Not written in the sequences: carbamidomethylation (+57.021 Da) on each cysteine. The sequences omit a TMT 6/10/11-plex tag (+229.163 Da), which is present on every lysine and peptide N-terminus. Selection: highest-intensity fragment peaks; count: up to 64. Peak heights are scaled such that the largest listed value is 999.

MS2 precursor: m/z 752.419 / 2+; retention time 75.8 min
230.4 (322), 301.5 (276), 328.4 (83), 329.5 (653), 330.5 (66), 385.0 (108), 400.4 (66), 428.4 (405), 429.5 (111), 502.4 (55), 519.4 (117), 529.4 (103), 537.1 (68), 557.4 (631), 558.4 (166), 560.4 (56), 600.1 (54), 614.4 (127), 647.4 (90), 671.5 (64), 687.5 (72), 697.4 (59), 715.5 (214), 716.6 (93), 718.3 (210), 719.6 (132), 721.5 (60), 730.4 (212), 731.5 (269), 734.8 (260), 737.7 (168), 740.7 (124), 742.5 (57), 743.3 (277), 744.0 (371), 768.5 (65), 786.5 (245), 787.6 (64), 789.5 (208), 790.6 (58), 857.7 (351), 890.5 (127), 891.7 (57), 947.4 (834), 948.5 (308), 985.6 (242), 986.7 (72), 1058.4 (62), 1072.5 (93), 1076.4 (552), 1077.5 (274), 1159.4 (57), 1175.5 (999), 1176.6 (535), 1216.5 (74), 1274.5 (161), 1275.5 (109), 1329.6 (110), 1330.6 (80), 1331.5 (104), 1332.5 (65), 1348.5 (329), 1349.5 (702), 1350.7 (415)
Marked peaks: 519.4 [y5]; 647.4 [y6 +Q]; 718.3 [y7 +A]; 789.5 [y8 +A]; 890.5 [y9 +T]; 947.4 [y10 +G]; 1076.4 [y11 +E]; 1175.5 [y12 +V]; 329.5 [b1 +V]; 428.4 [b2 +V]; 557.4 [b3 +E]; 614.4 [b4 +G]; 715.5 [b5 +T]; 786.5 [b6 +A]; 857.7 [b7 +A]; 985.6 [b8 +Q]; 1072.5 [b9 +S]; 1216.5 [b11 +SG]; 1329.6 [b12 +L]; 328.4 [y3-NH3]; 502.4 [y5-NH3]; 1058.4 [y11-H2O]; 697.4 [b5-H2O]; 768.5 [b6-H2O]; 301.5 [a1]; 400.4 [a2]; 529.4 [a3]; 687.5 [a5]; 743.3 [precursor-H2O^2]; 429.5 [b2+i]; 558.4 [b3+i]; 716.6 [b5+i]; 787.6 [b6+i]; 790.6 [y8+i]; 891.7 [y9+i]; 948.5 [y10+i]; 986.7 [b8+i]; 1077.5 [y11+i]; 1176.6 [y12+i]; 1330.6 [b12+i]
Top hit: VVEGTAAQSSGLR
Confidence in the match: 0.99
Formula: C60[13C]4H111N18[15N]O22; Matched intensity: 68%; Bonds covered: 11 of 12; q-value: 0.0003; Source protein: Serine protease HTRA4 (HTRA4, P83105)

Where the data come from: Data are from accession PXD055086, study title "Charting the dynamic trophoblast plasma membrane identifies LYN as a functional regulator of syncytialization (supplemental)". The sample comes from Homo sapiens. The study maps how the plasma membrane proteome of placental cytotrophoblasts changes as they fuse into syncytiotrophoblast. It uses peroxidase-catalyzed proximity biotinylation, streptavidin enrichment and quantitative proteomics across differentiation. This supplemental deposit holds a single run. Conditions of this sample: extract: streptavidin enrichment of proximity-biotinylated plasma membrane proteins. The proteins underwent trypsin digestion. The mass spectrometer used was Orbitrap Fusion Lumos, with CID as the fragmentation method. Low-resolution MS/MS; allow 0.5 m/z on fragment masses.